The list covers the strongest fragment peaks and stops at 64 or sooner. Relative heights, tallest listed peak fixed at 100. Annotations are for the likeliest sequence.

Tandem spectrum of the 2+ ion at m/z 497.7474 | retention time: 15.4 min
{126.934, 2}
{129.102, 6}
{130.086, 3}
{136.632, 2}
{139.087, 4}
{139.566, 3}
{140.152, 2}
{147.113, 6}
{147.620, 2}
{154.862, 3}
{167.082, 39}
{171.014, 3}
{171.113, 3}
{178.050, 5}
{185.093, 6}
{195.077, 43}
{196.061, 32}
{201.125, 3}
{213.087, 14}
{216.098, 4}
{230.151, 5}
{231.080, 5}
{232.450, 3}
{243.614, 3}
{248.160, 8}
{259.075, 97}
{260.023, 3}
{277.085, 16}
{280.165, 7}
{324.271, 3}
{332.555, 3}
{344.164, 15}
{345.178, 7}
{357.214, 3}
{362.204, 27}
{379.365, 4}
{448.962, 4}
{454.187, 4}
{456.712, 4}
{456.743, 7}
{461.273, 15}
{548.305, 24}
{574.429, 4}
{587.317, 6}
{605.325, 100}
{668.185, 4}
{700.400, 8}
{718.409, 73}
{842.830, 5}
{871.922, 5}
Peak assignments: [(129.102, "y1-H2O"), (130.086, "y1-NH3"), (147.113, "y1"), (171.113, "int IG"), (213.087, "b2-CH4SO"), (216.098, "int NT"), (230.151, "y2-H2O"), (248.160, "y2"), (259.075, "b2-H2O"), (277.085, "b2"), (345.178, "y3-NH3"), (357.214, "int IGSV"), (362.204, "y3"), (461.273, "y4"), (548.305, "y5"), (587.317, "y6-H2O"), (605.325, "y6"), (700.400, "y7-H2O"), (718.409, "y7")]
Peptide call: EM[Oxidation]IGSVNTK
Est. probability: 99%
Monoisotopic mass: 993.4801 Da | Precursor error: +0.2 ppm | Intensity explained: 65% | Cleavages seen: 7 of 8 | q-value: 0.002 | Protein match: Protein CreA (THSYN_03785, A0A2K8U3P8) | Protein's organism: Candidatus Thiodictyon | Order not fixed by the main ion series: E1-M2

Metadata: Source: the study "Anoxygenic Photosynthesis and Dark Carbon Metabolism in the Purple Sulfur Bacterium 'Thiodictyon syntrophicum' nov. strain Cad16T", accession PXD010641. The sample material stems from Candidatus Thiodictyon syntrophicum str. Cad16. Purple sulfur bacterium str. Cad16T cultures were incubated in dialysis bags in the Lake Cadagno chemocline for three months. Samples were taken during day (light) and night (dark) to compare the proteome by label-free quantitative proteomics. Conditions of this sample: strain: Cad16T; genome: GCA_002813775.1; material: cells from in situ dialysis bag culture; medium: autotrophic Pfennig's medium II; setting: Lake Cadagno chemocline, in situ. For digestion, trypsin was used. Mass spectrometer Q Exactive, fragmentation HCD.